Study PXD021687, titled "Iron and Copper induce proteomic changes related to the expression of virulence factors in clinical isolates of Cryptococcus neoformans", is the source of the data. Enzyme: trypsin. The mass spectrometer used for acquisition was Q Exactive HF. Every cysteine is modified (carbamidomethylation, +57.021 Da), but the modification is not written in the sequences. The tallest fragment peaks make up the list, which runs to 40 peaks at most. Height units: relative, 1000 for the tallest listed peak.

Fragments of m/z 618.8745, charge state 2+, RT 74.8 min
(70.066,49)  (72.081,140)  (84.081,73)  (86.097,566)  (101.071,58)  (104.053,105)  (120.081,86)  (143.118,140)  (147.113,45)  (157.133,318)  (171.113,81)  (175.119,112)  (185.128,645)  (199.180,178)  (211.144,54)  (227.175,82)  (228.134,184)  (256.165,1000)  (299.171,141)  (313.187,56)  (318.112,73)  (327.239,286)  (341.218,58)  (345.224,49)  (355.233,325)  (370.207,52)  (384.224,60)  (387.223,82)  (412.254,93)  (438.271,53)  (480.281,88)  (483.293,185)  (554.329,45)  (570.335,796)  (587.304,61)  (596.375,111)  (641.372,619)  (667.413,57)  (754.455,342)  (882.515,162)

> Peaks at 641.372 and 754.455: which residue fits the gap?
The difference is 113.083, which corresponds to leucine or isoleucine (L/I), residue mass 113.084.

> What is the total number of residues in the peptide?
The peptide has 12 residues.

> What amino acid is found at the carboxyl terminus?
The residue is arginine (R).

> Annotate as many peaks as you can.
175.119 is y1+, 345.224 is y3+, 570.335 is y5+, 641.372 is y6+, 754.455 is y7+, 882.515 is y8+, 185.128 is b2+, 256.165 is b3+, 355.233 is b4+, 483.293 is b5+, 596.375 is b6+, 667.413 is b7+, 157.133 is a2+, 327.239 is a4+, 143.118 is int(AV-CO), 171.113 is int(AV), 228.134 is int(VQ), 299.171 is int(AVQ), 313.187 is int(QLA), 341.218 is int(VQL), 412.254 is int(LAVQ), 70.066 is imm. P, 72.081 is imm. V, 86.097 is imm. L/I, 101.071 is imm. Q

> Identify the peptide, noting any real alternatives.
1. ALAVQLAPQGIR (99%)

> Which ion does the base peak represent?
The ion b3+ gives the peak at m/z 256.165; it corresponds to the first 3 residues (ALA), charge 1+.

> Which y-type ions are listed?
y1, y3, y5, y6, y7 and y8.

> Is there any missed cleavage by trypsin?
There are none.